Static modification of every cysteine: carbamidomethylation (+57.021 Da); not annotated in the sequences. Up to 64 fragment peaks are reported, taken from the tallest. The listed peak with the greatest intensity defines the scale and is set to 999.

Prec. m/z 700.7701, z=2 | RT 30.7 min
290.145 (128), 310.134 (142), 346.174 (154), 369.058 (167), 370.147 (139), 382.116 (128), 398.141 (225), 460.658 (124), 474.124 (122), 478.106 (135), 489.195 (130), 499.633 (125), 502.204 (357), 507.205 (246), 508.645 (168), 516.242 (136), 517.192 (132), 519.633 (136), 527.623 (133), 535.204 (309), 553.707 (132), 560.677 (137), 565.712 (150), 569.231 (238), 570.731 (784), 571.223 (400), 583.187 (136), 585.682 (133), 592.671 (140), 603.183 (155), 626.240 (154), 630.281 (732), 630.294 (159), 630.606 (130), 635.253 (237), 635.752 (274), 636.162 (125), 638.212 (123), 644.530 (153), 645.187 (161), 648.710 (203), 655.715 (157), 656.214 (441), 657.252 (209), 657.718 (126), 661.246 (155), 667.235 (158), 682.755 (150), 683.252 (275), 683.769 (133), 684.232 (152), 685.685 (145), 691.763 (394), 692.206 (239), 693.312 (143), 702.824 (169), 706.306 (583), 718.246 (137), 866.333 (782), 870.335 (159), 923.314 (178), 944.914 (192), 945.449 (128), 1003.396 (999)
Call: MEHHCNNSTDR (0.99)
Modified residues: only the fixed ones; Chemical formula: C52H81N21O21S2; Theoretical neutral mass: 1399.5357 Da; Intensity explained: 39%; Backbone bonds with an ion: 7 of 10; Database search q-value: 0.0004; Observed mass: 1399.526 Da
Fragment annotation:
290.145 128 y2
310.134 142 unknown
346.174 154 unknown
369.058 167 unknown
370.147 139 a3
382.116 128 unknown
398.141 225 b3
460.658 124 unknown
474.124 122 unknown
478.106 135 unknown
489.195 130 unknown
499.633 125 unknown
502.204 357 y8^2+
507.205 246 unknown
508.645 168 unknown
516.242 136 unknown
517.192 132 b4-H2O
519.633 136 unknown
527.623 133 unknown
535.204 309 b4
553.707 132 unknown
560.677 137 unknown
565.712 150 unknown
569.231 238 unknown
570.731 784 y9^2+
571.223 400 unknown
583.187 136 unknown
585.682 133 unknown
592.671 140 unknown
603.183 155 unknown
626.240 154 y10-H2O^2+
630.281 732 unknown
630.294 159 unknown
630.606 130 unknown
635.253 237 y10^2+
635.752 274 y10^2+ isotope
636.162 125 unknown
638.212 123 unknown
644.530 153 unknown
645.187 161 unknown
648.710 203 unknown
655.715 157 unknown
656.214 441 unknown
657.252 209 unknown
657.718 126 unknown
661.246 155 unknown
667.235 158 unknown
682.755 150 unknown
683.252 275 unknown
683.769 133 unknown
684.232 152 unknown
685.685 145 unknown
691.763 394 p-H2O^2+
692.206 239 unknown
693.312 143 unknown
702.824 169 unknown
706.306 583 y6
718.246 137 unknown
866.333 782 y7
870.335 159 unknown
923.314 178 b7
944.914 192 unknown
945.449 128 unknown
1003.396 999 y8

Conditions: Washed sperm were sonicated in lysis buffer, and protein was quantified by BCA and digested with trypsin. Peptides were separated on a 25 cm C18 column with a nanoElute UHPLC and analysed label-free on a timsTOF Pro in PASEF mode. The sample: organism: Macaca fascicularis; material: sperm. Peptides were produced with trypsin as the protease. The instrument used was timsTOF Pro.